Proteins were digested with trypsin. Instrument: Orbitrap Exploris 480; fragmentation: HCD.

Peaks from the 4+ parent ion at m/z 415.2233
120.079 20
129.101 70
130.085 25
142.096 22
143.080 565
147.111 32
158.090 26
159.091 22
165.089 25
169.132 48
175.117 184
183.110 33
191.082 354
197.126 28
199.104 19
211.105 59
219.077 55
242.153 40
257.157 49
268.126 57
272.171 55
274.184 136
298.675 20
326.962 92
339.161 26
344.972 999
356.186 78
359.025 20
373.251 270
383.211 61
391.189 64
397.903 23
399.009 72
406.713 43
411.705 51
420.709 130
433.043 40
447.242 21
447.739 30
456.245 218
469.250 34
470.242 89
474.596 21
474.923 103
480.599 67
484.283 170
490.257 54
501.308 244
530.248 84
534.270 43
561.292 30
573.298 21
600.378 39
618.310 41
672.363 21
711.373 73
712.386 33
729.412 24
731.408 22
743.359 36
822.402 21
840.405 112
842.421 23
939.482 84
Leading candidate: SMPVRKDDEVQVVR, very high
Molecular formula: C69H120N22O23S; Calculated monoisotopic mass: 1656.8617 Da; Mass error: +1.4 ppm; Explained intensity: 30%; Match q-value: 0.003
Assignments: y1-NH3 at 158.090; y1 at 175.117; a2 at 191.082; b2 at 219.077; y2-NH3 at 257.157; y2 at 274.184; y3 at 373.251; y12^3+ at 480.599; y4-NH3 at 484.283; y4 at 501.308; y5 at 600.378; int. PVRKDD at 711.373; y6-NH3 at 712.386; y6 at 729.412